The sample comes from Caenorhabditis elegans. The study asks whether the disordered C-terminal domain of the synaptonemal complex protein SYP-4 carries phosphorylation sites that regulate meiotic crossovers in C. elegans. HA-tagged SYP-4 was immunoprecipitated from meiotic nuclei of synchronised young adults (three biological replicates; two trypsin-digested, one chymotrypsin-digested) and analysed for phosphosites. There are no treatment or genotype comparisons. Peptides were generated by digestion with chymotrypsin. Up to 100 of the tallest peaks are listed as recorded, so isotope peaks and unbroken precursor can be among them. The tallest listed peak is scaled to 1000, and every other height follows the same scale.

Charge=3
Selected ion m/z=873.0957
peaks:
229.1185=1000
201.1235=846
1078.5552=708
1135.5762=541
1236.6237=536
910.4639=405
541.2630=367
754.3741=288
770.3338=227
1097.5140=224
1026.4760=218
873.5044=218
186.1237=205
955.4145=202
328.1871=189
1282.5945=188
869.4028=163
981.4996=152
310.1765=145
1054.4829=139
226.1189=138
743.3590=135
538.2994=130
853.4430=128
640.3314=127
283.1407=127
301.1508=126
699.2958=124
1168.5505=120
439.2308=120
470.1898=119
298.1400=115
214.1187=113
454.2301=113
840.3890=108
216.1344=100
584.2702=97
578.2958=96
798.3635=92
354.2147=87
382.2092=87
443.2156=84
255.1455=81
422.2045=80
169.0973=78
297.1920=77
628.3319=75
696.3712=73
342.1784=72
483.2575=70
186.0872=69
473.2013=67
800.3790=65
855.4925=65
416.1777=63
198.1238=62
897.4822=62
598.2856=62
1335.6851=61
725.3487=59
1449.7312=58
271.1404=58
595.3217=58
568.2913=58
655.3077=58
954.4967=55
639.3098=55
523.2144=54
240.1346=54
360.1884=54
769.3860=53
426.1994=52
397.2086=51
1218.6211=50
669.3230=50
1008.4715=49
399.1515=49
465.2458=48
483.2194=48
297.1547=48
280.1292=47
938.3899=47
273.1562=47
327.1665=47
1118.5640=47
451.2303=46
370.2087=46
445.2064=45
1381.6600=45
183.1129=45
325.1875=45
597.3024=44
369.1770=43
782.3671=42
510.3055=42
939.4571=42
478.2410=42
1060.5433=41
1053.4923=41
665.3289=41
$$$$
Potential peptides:
1) DLVDGKN(deam)GPEAANVTGPAGVNVSGSKY (confidence 0.98)
PTMs: deamidation on N7
Elemental formula: C111H177N31O42
Calculated mass: 2616.2667 Da
Matched intensity: 73%
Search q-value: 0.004
Protein: CSD domain-containing protein (cey-3, P91398)
Position in protein: 118-144
Taxon: Caenorhabditis elegans
Measured neutral mass: 2616.265 Da
Order taken from the database: D1-L2, G5-K6, P9-E10, K26-Y27
Peak annotations:
y2	310.1765
y3	397.2086
y4	454.2301
y5	541.2630
y6	640.3314
y7	754.3741
y8	853.4430
y9	910.4639
y10	981.4996
y11	1078.5552
y12	1135.5762
y12++	568.2913
y13	1236.6237
y14	1335.6851
y15	1449.7312
b2	229.1185
b3	328.1871
b4	443.2156
b6	628.3319
b7	743.3590
b8	800.3790
b10	1026.4760
b11	1097.5140
b12	1168.5505
b13	1282.5945
b14	1381.6600
y7-NH3++	369.1770
y11-H2O	1060.5433
b7-H2O	725.3487
b8-H2O	782.3671
b10-H2O	1008.4715
a2	201.1235
internal-PA	169.0973
internal-AN	186.0872
internal-GK	186.1237
internal-SK-H2O	198.1238
internal-NV	214.1187
internal-SK	216.1344
internal-GPA	226.1189
internal-GSK-H2O	255.1455
internal-GVN	271.1404
internal-GSK	273.1562
internal-PEA-H2O	280.1292
internal-GPAG	283.1407
internal-PEA	298.1400
internal-DGK	301.1508
internal-PAGV	325.1875
internal-TGPA	327.1665
internal-AGVN	342.1784
internal-SGSK	360.1884
internal-GVNV	370.2087
internal-N(deam)GPE	399.1515
internal-DGKN(deam)	416.1777
internal-PAGVN	439.2308
internal-PEAAN	483.2194
internal-PAGVNV	538.2994